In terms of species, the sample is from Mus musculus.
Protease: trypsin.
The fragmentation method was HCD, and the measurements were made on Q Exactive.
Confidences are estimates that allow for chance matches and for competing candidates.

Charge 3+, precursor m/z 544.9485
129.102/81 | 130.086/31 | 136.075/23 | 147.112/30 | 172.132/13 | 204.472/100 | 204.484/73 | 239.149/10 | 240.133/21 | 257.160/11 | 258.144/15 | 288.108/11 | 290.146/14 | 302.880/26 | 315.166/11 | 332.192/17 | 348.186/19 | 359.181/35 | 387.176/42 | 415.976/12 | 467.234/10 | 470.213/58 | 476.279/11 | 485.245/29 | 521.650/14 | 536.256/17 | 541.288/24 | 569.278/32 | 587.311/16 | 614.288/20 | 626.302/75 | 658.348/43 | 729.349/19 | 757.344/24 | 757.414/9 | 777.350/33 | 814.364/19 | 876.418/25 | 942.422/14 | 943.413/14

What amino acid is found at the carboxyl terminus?
K, that is, lysine.

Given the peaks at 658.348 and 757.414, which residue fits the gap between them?
Spacing 99.066 -> valine (V), residue mass 99.068.

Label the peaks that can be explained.
147.11 y1; 348.19 y4; 485.25 y5; 614.29 y6; 777.35 y7; 876.42 y8; 587.31 b6; 658.35 b7; 757.41 b8; 129.10 y1-18; 130.09 y1-17; 467.23 y5-18; 136.08 Y immonium

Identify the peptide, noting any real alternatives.
* KSATAQAVVYEHGSGK, 0.99